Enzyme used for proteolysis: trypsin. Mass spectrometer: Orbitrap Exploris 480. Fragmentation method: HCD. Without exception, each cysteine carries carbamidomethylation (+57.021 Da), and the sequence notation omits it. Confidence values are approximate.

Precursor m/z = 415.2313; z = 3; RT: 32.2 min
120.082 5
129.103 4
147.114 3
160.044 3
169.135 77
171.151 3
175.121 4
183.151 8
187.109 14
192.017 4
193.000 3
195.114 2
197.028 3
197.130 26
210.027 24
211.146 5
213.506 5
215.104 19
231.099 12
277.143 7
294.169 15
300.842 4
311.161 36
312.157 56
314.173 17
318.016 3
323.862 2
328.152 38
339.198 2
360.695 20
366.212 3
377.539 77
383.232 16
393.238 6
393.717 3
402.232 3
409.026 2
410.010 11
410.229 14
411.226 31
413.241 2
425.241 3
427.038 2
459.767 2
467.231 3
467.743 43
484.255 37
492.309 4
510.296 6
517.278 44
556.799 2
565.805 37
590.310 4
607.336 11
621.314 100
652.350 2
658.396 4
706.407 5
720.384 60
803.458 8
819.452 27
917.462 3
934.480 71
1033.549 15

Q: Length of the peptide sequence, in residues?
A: A total of 11 residues.

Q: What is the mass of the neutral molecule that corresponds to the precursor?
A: Neutral mass: 1242.672 Da; formula: (m/z − 1.00728) × 3.

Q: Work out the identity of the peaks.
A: 231.099 [y2 +PD] | 328.152 [y3 +P] | 484.255 [y4 +R] | 621.314 [y5 +H] | 311.161 [y5++] | 720.384 [y6 +V] | 360.695 [y6++] | 819.452 [y7 +V] | 410.229 [y7++] | 934.480 [y8 +D] | 467.743 [y8++] | 1033.549 [y9 +V] | 517.278 [y9++] | 565.805 [y10++ +P] | 377.539 [y10+++] | 211.146 [b2 +LP] | 425.241 [b4 +VD] | 467.231 [y4-NH3] | 917.462 [y8-NH3] | 556.799 [y10-H2O++] | 183.151 [a2] | 169.135 [internal PV-CO] | 187.109 [internal VD-CO] | 195.114 [internal PP] | 197.130 [internal PV] | 215.104 [internal VD] | 294.169 [internal HR] | 312.157 [internal PVD] | 314.173 [internal VDV] | 393.238 [internal VHR] | 411.226 [internal PVDV] | 413.241 [internal VDVV] | 492.309 [internal VVHR] | 510.296 [internal PVDVV]

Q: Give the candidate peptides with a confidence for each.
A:
1. LPVDVVHRPPD (0.99)